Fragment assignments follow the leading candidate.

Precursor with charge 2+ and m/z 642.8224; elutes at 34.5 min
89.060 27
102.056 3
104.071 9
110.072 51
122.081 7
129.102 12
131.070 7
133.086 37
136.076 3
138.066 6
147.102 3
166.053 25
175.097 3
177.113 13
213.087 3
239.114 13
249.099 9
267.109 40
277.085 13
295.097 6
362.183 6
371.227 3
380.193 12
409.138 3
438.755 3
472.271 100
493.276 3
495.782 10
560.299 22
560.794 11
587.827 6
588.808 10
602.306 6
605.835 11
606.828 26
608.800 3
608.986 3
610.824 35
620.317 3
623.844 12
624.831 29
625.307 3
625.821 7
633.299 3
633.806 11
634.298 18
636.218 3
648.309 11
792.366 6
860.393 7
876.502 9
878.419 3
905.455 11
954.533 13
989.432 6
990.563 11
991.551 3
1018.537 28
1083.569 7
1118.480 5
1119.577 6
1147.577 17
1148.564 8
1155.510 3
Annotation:
mz,ion
102.056,imm E
110.072,imm H
166.053,y1
239.114,a2
249.099,b2-H2O
267.109,b2
277.085,y2-H2O
295.097,y2
362.183,b3-H2O
380.193,b3
409.138,y3
438.755,b7^2+
493.276,b4
495.782,b8^2+
560.299,b9^2+
610.824,precursor-CH4SO^2+
792.366,y6
876.502,b7
905.455,y7
954.533,y8-CH4SO
1018.537,y8
1119.577,b9
1147.577,y9
Possible peptides:
1. HEILRQVNEM(+15.99) (99%)
Modified residues: oxidation on M10; Calculated monoisotopic mass: 1283.6292 Da; Bond coverage: 7 of 9; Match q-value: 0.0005; From protein: Protein ERGIC-53 (LMAN1, P49257); Protein positions: 397-406; Protein's organism: Homo sapiens; Precursor neutral mass: 1283.630 Da; Order taken from the database: R5-V7
Likely interfering peptide: REFQSPDEEM(+15.99)/2 at m/z 642.26, with y5 636.218, b5 648.309, b7 860.393, b8 989.432, b9 1118.480

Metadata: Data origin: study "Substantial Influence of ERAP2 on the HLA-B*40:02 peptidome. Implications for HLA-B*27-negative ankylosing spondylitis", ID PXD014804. Biological source: Homo sapiens. Prep note: protease digestion skipped. Precursors were fragmented using HCD; instrument: Q Exactive.